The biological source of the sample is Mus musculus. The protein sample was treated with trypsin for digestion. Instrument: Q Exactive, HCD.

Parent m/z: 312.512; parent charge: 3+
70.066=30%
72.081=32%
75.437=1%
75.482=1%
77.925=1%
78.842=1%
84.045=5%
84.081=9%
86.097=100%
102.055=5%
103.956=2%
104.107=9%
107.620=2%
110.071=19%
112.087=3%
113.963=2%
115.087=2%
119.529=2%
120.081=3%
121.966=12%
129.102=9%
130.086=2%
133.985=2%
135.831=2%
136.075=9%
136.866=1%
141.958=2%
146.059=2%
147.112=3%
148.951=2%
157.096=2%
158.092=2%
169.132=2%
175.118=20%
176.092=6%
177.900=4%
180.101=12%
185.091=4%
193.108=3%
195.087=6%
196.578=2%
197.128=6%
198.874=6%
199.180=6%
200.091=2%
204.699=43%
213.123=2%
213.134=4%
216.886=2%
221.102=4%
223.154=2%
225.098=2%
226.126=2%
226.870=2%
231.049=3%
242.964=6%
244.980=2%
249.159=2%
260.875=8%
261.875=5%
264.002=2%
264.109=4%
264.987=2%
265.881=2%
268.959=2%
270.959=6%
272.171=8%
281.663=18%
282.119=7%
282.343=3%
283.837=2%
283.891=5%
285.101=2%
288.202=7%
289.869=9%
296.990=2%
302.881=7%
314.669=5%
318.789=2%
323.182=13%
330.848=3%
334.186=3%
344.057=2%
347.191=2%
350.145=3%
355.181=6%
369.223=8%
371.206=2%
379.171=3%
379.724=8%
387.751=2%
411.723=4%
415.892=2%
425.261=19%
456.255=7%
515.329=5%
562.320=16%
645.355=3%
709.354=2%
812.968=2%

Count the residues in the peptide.
The peptide is 7 residues long.

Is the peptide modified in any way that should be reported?
Yes, report oxidation on M3.

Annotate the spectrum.
86.097 -> Imm-L/I, 110.071 -> Imm-H, 112.087 -> Imm-R-NH3, 158.092 -> y1-NH3, 175.118 -> y1, 199.180 -> a2, 213.134 -> y3^2, 281.663 -> y4^2, 288.202 -> y2, 323.182 -> y5-CH4SO^2, 355.181 -> y5^2, 379.724 -> y6-CH4SO^2, 411.723 -> y6^2, 425.261 -> y3, 562.320 -> y4, 645.355 -> y5-CH4SO, 709.354 -> y5

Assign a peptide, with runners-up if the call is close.
LLM(ox)HHIR
P(correct): 99%
Another precursor seems to contribute: GHSPVSPPR/3 at m/z 311.83, with 195.087 -> b2, 272.171 -> y2, 282.119 -> b3, 369.223 -> y3, 379.171 -> b4, 456.255 -> y4